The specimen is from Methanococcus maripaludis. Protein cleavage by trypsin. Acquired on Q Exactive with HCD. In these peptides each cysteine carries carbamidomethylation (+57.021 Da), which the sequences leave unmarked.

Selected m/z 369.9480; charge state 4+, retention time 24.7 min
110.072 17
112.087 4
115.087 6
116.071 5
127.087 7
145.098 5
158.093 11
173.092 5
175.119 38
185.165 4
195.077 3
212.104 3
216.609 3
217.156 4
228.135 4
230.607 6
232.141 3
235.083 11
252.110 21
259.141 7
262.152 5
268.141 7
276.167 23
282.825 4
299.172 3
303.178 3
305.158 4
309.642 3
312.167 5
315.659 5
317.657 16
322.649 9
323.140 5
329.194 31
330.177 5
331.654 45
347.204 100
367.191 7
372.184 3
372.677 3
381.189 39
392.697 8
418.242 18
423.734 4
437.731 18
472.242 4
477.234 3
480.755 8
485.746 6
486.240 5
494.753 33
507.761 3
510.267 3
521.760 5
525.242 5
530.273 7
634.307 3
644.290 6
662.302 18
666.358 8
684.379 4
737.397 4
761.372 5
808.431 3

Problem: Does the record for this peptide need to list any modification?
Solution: None to report.

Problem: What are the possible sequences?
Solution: NHTATHVINAAATR (confidence 99%)

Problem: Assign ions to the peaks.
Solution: immonium H (110.072) | immonium R-NH3 (112.087) | int(TA-CO) (145.098) | y_1-NH3+ (158.093) | int(TA) (173.092) | y_1+ (175.119) | int(IN) (228.135) | b_2-NH3+ (235.083) | b_2+ (252.110) | y_2-NH3+ (259.141) | y_2+ (276.167) | int(INA) (299.172) | b_6-H2O++ (322.649) | b_6-NH3++ (323.140) | y_3-H2O+ (329.194) | y_3-NH3+ (330.177) | b_6++ (331.654) | y_3+ (347.204) | b_7-H2O++ (372.184) | b_7-NH3++ (372.677) | b_7++ (381.189) | y_4+ (418.242) | b_8++ (437.731) | b_9-H2O++ (485.746) | b_9-NH3++ (486.240) | b_9++ (494.753) | b_10-NH3++ (521.760) | b_5+ (525.242) | b_10++ (530.273) | a_6+ (634.307) | b_6-H2O+ (644.290) | b_6+ (662.302) | b_7+ (761.372)